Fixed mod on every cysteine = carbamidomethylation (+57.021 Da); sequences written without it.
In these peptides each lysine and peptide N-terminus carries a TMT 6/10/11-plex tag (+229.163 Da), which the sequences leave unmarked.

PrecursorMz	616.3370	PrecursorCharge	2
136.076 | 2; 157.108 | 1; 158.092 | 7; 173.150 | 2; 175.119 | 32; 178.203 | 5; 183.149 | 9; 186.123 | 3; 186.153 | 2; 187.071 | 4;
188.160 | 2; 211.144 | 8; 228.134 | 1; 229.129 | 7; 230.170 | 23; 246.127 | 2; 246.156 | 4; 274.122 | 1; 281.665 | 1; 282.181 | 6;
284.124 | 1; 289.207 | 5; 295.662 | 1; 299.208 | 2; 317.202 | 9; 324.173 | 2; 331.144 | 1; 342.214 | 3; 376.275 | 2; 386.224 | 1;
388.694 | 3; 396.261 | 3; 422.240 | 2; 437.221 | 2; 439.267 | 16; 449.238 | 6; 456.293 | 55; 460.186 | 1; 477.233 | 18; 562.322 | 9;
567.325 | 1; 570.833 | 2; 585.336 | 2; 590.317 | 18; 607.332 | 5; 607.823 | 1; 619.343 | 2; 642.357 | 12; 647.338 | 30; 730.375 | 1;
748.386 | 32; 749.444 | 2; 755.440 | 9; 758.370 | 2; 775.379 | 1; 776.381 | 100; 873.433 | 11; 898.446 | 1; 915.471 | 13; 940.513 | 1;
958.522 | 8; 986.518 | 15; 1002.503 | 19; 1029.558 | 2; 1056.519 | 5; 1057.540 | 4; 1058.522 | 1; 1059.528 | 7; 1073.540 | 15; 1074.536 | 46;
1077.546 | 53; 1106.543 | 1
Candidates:
1) SCLGEPLAR | 99%
Theoretical neutral mass: 1230.6593 Da
Precursor mass error: +0.1 ppm
Cleavages seen: 8 of 8
Precursor neutral mass: 1230.659 Da
Residues the ladder does not order: none
Fragment ions:
y1+ 175.12
y2+ 246.16
y4+ 456.29
y5+ 585.34
y6+ 642.36
y7+ 755.44
y8+ 915.47
b1+ 317.20
b2+ 477.23
b3+ 590.32
b4+ 647.34
b5+ 776.38
b6+ 873.43
b7+ 986.52
y1-H2O+ 157.11
y1-NH3+ 158.09
y2-NH3+ 229.13
y3-NH3+ 342.21
y4-NH3+ 439.27
y5-H2O+ 567.33
y8-NH3+ 898.45
b5-H2O+ 758.37
a1+ 289.21
a2+ 449.24
a3+ 562.32
a4+ 619.34
a5+ 748.39
a7+ 958.52
prec-H2O++ 607.33
prec-NH3++ 607.82
internal PL-CO 183.15
internal GE 187.07
internal PL 211.14
internal CL-CO 246.13
internal CL 274.12
internal PLA 282.18
internal GEP 284.12
internal CLG 331.14
internal CLGE 460.19
tag ion 230.17

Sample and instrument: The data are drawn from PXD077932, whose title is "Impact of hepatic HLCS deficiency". The sample originates from Mus musculus. Conditions of this sample: run type: fraction series; material: liver; genotype: Hlcs floxed; time: 24 h fasted; tmt mix: eGFP-injected control and iCre-injected Hlcs liver knockout; fraction: 16. The peptides come from proteins digested with trypsin. MS2 spectra: HCD, acquired on Orbitrap Fusion Lumos.